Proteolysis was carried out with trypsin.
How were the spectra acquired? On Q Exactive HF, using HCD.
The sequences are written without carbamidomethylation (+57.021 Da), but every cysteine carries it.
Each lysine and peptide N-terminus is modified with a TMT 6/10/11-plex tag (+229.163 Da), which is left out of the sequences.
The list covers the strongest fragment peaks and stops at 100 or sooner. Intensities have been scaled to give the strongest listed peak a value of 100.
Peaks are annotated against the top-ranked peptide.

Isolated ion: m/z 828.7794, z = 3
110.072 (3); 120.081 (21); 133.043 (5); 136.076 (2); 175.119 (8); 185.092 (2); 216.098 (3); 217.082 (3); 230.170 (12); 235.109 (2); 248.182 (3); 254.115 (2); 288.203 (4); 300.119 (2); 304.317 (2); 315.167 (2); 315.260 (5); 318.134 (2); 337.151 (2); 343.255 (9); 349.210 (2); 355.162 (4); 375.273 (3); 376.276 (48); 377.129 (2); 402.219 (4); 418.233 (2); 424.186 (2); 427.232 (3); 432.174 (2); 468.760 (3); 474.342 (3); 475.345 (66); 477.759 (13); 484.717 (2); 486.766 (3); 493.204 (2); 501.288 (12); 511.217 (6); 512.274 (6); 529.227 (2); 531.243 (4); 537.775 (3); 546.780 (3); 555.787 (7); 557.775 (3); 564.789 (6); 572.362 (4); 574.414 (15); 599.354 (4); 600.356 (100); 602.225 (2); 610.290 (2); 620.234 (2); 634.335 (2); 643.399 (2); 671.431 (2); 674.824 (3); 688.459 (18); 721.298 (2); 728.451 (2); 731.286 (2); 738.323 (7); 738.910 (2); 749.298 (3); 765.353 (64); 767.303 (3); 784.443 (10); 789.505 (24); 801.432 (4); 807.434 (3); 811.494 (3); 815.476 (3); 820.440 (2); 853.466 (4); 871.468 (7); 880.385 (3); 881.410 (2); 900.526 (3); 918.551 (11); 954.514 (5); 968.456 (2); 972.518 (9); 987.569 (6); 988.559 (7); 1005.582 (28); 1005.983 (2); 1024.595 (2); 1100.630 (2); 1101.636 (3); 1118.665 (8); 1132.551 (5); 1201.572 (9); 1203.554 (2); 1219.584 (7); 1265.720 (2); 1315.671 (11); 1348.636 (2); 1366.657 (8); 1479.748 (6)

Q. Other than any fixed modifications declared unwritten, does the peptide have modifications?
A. No, none.

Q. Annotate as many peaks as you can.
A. 376.276 = y1 +K, 475.345 = y2 +V, 574.414 = y3 +V, 688.459 = y4 +N, 789.505 = y5 +T, 918.551 = y6 +E, 1005.582 = y7 +S, 1118.665 = y8 +L, 1265.720 = y9 +F, 807.434 = y12^2 +TCS, 402.219 = b2 +GD, 501.288 = b3 +V, 600.356 = b4 +V, 784.443 = b6 +PS, 871.468 = b7 +S, 972.518 = b8 +T, 1132.551 = b9 +C, 1219.584 = b10 +S, 1366.657 = b11 +F, 1479.748 = b12 +L, 671.431 = y4-NH3, 900.526 = y6-H2O, 987.569 = y7-H2O, 988.559 = y7-NH3, 1101.636 = y8-NH3, 853.466 = b7-H2O, 954.514 = b8-H2O, 1201.572 = b10-H2O, 1348.636 = b11-H2O, 572.362 = a4, 185.092 = internal PS, 216.098 = internal TN, 217.082 = internal SE, 235.109 = internal SF, 315.167 = internal TNV, 432.174 = internal SETN, 620.234 = internal PSSTCS, 120.081 = F immonium, 133.043 = C(cam) immonium, 230.170 = tag ion

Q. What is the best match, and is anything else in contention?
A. GDVVPSSTCSFLSETNVVK, probability 0.99

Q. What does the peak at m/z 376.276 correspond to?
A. Ion y1 is the peak at m/z 376.276: the last residue (K), charge 1+.